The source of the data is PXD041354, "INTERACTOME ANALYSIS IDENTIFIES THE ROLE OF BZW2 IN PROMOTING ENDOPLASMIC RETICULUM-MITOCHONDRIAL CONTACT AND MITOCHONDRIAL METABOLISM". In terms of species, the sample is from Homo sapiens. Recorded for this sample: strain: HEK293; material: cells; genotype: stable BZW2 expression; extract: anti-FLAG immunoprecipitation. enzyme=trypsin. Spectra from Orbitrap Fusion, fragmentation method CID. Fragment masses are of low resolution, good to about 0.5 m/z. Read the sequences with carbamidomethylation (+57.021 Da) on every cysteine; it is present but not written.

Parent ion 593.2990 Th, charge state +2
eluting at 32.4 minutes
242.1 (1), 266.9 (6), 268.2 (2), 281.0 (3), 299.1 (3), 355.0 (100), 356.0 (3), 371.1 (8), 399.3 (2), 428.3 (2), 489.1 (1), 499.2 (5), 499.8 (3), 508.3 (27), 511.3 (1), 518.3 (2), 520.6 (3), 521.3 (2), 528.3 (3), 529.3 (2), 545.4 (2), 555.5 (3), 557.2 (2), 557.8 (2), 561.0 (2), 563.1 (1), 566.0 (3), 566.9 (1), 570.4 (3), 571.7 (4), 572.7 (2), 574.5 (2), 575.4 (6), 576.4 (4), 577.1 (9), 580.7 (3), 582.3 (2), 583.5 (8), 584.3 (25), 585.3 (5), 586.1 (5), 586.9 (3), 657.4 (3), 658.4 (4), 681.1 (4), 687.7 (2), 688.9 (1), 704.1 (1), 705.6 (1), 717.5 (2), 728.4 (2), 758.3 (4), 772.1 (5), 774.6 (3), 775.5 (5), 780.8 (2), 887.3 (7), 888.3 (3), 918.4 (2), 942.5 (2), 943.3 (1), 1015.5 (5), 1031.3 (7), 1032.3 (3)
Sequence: GIQETEEMLK[Label:13C(6)15N(2)]
Certainty: 99%
Modified residues: a heavy SILAC label on K10; Chemical formula: C43[13C]6H84N10[15N]2O19S; Intensity explained: 29%; Neutral mass: 1184.583 Da
Assignments: y3 +MLK[Label:13C(6)15N(2)] (399.3), y4 +E (528.3), y5 +E (657.4), y6 +T (758.3), y7 +E (887.3), y8 +Q (1015.5), y8++ (508.3), b3 +GIQ (299.1), b6 +ETE (658.4), b9 +EML (1031.3), b3-H2O (281.0), precursor-H2O++ (584.3), y7 isotope (888.3), b9 isotope (1032.3)